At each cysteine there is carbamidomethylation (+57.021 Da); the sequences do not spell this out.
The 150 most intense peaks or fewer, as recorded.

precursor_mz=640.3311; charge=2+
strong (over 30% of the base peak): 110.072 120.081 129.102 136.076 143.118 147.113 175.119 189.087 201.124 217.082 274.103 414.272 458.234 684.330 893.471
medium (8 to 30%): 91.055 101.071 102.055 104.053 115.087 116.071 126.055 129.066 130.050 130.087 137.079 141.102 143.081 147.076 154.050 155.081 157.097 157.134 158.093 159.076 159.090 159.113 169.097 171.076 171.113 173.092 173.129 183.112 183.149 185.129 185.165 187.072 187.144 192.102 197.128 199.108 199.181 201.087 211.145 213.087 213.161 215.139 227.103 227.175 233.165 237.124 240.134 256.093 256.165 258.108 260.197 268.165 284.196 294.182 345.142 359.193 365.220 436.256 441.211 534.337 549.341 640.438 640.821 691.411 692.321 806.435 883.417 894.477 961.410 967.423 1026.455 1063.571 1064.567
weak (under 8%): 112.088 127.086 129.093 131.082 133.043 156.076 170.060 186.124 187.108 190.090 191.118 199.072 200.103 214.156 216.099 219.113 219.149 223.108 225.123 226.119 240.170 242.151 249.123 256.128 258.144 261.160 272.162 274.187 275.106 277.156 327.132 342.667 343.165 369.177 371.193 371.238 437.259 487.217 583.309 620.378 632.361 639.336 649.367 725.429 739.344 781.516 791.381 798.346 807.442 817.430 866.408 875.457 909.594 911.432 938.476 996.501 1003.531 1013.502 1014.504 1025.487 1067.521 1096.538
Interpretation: SEGLSDAAIAAFK
Confidence: very high, 99%
Alternative assignments: -
PTMs: none
Precursor error: +1.6 ppm
Intensity explained: 34%
Bond coverage: 11 of 12
Observed mass: 1278.648 Da
Stretches of unproven order: S1-E2
Identified fragments: E immonium = 102.055, F immonium = 120.081, y1-H2O = 129.102, y1-NH3 = 130.087, y1 = 147.113, a2 = 189.087, a2 13C = 190.090, b2-H2O = 199.072, b2 = 217.082, int(GLS-H2O) = 240.134, b3-H2O = 256.093, int(AAI) = 256.165, int(DAA) = 258.108, int(GLS) = 258.144, b3 = 274.103, b3 13C = 275.106, y2-NH3 = 277.156, y2 = 294.182, int(SDAA) = 345.142, y3 = 365.220, b4-H2O = 369.177, int(DAAI) = 371.193, y4 = 436.256, y4 13C = 437.259, y5 = 549.341, y6 = 620.378, y7 = 691.411, y8 = 806.435, y8 13C = 807.442, y9-H2O = 875.457, y9 = 893.471, y9 13C = 894.477, y11 = 1063.571, y11 13C = 1064.567

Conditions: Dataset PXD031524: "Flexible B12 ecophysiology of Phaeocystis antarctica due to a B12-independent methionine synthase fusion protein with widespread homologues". Sampled organism(s): Phaeocystis antarctica. The digest was prepared with trypsin. Spectra were acquired on Q Exactive.